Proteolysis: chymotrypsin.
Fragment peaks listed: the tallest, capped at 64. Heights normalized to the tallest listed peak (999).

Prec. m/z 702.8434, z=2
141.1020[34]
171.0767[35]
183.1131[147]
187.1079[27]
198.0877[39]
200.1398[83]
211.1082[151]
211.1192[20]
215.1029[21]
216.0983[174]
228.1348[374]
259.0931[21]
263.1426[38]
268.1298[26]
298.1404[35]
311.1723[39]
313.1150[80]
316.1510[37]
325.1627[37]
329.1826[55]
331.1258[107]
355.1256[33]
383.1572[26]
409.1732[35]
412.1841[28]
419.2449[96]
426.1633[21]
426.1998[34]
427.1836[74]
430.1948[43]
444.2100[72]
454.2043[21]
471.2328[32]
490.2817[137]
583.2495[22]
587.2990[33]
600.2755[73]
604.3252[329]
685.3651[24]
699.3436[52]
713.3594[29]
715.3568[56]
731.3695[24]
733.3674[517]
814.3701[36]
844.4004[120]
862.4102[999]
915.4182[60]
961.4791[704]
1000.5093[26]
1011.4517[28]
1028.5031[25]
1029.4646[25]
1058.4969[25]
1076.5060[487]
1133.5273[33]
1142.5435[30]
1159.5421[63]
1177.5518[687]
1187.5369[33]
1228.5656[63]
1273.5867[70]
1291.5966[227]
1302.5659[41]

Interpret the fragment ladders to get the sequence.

Precursor record: m/z 702.8434 | charge 2+ | neutral mass 1403.672 Da.

Series: y; read from: C-terminus; start: water plus a proton (19.018):
y2 263.1426: +244.1248 = tentatively F + P, or L/I + M, order unknown
y3 419.2449: +156.1023 = R
y4 490.2817: +71.0368 = A
y5 604.3252: +114.0435 = N
y6 733.3674: +129.0422 = E
y7 862.4102: +129.0428 = E
y8 961.4791: +99.0689 = V
y9 1076.5060: +115.0269 = D
y10 1177.5518: +101.0458 = T
y11 1291.5966: +114.0448 = N
Last y -> MH+ (whole peptide): 113.08 = L/I

The b ladder begins at 1.007 (a proton) and is read from the N-terminus:
b2 228.1348: +227.1275 = tentatively A + R, or L/I + N, or Q + V, order unknown
b3 329.1826: +101.0478 = T
b4 444.2100: +115.0274 = D
b? 1142.5435: +698.3335 = an open gap
Taking water and the last b ion from MH+ leaves 244.13 = tentatively F + P, or L/I + M, order unknown

So far the sequence reads LNTDVEENAR[244.1248 Da], with masses in place of the unread parts. L stands for leucine or isoleucine, which have the same mass.

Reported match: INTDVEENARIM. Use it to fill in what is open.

IM accounts for the 244.1248 gap (calc. 244.125).
Its calculated mass is 1403.671 Da, and the precursor gives 1403.672.

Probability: 99%
Peak identities: internal DV-CO at 187.11, internal NT-H2O at 198.09, a2 at 200.14, b2-NH3 at 211.11, internal DV at 215.10, internal NT at 216.10, b2 at 228.13, internal EE at 259.09, y2 at 263.14, internal TDV-H2O at 298.14, b3-H2O at 311.17, internal NTD-H2O at 313.12, internal TDV at 316.15, b3 at 329.18, internal NTD at 331.13, y3 at 419.24, b4-H2O at 426.20, b4-NH3 at 427.18, internal NTDV at 430.19, b4 at 444.21, internal ENAR at 471.23, y4 at 490.28, y5-NH3 at 587.30, y5 at 604.33, y6-H2O at 715.36, y6 at 733.37, y7-H2O at 844.40, y7 at 862.41, y8 at 961.48, y9-H2O at 1058.50, y9 at 1076.51, b10 at 1142.54, y10-H2O at 1159.54, y10 at 1177.55, y11-H2O at 1273.59, y11 at 1291.60